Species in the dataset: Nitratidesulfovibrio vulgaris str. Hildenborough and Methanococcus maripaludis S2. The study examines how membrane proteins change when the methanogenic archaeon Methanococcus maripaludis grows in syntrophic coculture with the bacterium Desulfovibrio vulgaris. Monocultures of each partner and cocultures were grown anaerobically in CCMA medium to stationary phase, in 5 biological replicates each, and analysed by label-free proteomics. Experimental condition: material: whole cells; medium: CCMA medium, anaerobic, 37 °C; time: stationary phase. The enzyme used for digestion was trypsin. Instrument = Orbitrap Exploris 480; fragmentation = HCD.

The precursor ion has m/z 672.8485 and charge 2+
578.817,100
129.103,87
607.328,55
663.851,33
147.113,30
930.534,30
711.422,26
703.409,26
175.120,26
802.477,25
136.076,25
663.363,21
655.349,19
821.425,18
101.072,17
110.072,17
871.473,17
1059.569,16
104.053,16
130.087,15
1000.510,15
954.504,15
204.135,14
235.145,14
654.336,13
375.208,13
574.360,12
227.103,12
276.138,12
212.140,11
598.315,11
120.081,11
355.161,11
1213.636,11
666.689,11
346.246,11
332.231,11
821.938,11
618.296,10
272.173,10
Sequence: MGPEQVEEVAKK - secure
Modified residues: none
Molecular formula: C57H97N15O20S
Calculated monoisotopic mass: 1343.6755 Da
Precursor error: +5.2 ppm
Intensity explained: 60%
Cleavages seen: 9 of 11
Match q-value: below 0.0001
Species: Methanococcus maripaludis
Identified fragments:
y10(2+)	578.817
y1-H2O	129.103
y11(2+)	607.328
precursor-H2O(2+)	663.851
y1	147.113
y8	930.534
y6	703.409
y7	802.477
Q immonium	101.072
y9	1059.569
M immonium	104.053
y1-NH3	130.087
y5	574.360
int PE	227.103
y11-H2O(2+)	598.315
int PEQ	355.161
y11	1213.636
y3	346.246